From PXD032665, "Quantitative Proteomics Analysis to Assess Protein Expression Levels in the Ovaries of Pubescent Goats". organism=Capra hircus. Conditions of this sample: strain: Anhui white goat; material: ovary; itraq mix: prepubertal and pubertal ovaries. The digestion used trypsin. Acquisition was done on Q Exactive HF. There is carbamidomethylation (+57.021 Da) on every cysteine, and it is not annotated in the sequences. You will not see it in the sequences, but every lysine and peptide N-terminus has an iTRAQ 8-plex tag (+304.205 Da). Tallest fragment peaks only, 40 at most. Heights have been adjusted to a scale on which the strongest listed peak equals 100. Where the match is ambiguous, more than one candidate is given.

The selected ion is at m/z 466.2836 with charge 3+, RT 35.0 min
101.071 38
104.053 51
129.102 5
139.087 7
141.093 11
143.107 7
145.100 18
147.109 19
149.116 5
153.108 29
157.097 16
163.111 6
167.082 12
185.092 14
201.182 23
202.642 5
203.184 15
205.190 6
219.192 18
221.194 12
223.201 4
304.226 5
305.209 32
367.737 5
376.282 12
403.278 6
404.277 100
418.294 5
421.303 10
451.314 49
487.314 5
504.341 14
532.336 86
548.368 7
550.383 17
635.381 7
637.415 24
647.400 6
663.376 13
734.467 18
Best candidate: VQMPSVK (99%)
Mods: only the fixed ones
Theoretical neutral mass: 1395.8369 Da
Explained intensity: 69%
From protein: AHNAK nucleoprotein 2 (AHNAK2, A0A452EAM6)
Organism: Capra hircus
Labelled peaks: 451.314 y1 | 550.383 y2 | 637.415 y3 | 734.467 y4 | 367.737 y4++ | 404.277 b1 | 532.336 b2 | 663.376 b3 | 376.282 a1 | 504.341 a2 | 635.381 a3 | 157.097 int. PS-CO | 167.082 int. PS-H2O | 185.092 int. PS | 101.071 immonium Q | 104.053 immonium M | 305.209 whole tag